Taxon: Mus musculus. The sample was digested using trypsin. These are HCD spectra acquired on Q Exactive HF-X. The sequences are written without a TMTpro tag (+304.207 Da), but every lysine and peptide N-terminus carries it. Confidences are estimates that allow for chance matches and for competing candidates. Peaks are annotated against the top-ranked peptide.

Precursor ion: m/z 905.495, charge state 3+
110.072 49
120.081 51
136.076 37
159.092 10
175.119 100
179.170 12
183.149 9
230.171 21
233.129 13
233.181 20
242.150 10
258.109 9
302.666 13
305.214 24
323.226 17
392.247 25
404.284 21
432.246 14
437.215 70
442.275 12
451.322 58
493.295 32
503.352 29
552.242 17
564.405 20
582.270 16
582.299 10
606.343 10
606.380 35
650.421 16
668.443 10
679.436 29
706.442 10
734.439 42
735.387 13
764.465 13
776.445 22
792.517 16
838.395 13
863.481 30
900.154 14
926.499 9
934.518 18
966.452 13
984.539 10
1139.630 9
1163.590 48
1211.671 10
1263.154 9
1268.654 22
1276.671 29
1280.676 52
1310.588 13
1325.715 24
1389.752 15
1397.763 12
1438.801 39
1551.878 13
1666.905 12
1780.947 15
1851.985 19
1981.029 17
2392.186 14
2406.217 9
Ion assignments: y1 +R = 175.119 | y3 +FD = 437.215 | y4 +D = 552.242 | y5 +K = 984.539 | y7 +NL = 1211.671 | y7^2 = 606.343 | y8 +N = 1325.715 | y9 +L = 1438.801 | y10 +I = 1551.878 | y10^2 = 776.445 | y11 +D = 1666.905 | y12 +N = 1780.947 | y13 +A = 1851.985 | y13^2 = 926.499 | y14 +E = 1981.029 | b1 +S = 392.247 | b2 +T = 493.295 | b3 +L = 606.380 | b4 +Q = 734.439 | b5 +E = 863.481 | b6 +A = 934.518 | b8 +ND = 1163.590 | b9 +I = 1276.671 | b10 +L = 1389.752 | b15^2 = 1139.630 | a4 = 706.442 | internal LQ = 242.150 | internal QE = 258.109 | immonium F = 120.081 | cleaved tag = 305.214
Interpretation: STLQEANDILNNLKDFDR, 99%
Modifications: only the fixed ones
Formula: C105[13C]14H194N28[15N]4O39
Calculated mass: 2713.4532 Da
Intensity explained: 54%
Bond coverage: 15 of 17
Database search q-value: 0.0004
Taxon: Mus musculus
Residues whose order the peaks leave open: N12-L13, F16-D17